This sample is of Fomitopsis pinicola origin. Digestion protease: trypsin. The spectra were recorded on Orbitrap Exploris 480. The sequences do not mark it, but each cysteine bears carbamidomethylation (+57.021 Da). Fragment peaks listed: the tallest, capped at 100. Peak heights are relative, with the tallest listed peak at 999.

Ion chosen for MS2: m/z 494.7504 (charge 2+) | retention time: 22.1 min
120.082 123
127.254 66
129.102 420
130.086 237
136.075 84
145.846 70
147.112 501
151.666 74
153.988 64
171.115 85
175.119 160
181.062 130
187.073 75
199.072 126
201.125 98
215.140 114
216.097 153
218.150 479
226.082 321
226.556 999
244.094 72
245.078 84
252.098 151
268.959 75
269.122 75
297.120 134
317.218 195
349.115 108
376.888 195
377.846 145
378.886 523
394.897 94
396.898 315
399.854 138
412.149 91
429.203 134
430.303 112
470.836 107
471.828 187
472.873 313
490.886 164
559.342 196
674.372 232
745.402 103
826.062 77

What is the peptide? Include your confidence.
* ENADELVAK - confident, 99%

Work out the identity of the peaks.
y1-H2O	129.10
y1-NH3	130.09
y1	147.11
y2-NH3	201.13
a2	216.10
y2	218.15
b2-H2O	226.08
b2	244.09
b3-H2O	297.12
y3	317.22
b4-H2O	412.15
y4	430.30
y5	559.34
y6	674.37
y7	745.40

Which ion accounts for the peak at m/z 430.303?
Ion: y4. m/z: 430.303. Corresponds to the last 4 residues (LVAK), charge 1+.

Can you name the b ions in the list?
b2.

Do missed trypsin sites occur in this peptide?
Missed cleavages: none.

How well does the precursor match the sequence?
Error -1.1 ppm vs. calculated m/z 494.7509.